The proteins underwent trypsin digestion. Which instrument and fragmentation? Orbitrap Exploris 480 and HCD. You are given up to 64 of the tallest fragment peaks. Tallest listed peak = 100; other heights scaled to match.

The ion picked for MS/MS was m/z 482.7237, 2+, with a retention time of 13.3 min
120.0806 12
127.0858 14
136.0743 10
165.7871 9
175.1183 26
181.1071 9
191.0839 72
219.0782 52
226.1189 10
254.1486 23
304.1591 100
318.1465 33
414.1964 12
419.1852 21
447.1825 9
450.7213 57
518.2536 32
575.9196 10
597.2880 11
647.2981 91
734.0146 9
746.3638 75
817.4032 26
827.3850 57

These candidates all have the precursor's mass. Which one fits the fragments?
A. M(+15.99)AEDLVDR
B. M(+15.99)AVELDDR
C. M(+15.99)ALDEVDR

M(+15.99)AVELDDR, option B.

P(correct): 99%
Interpreted peaks: y1 (175.1183); y4 (518.2536); y5 (647.2981); y6 (746.3638); y7 (817.4032); b2 (219.0782); b3 (318.1465); b4 (447.1825); b3-CH4SO (254.1486); a2 (191.0839); precursor-CH4SO++ (450.7213)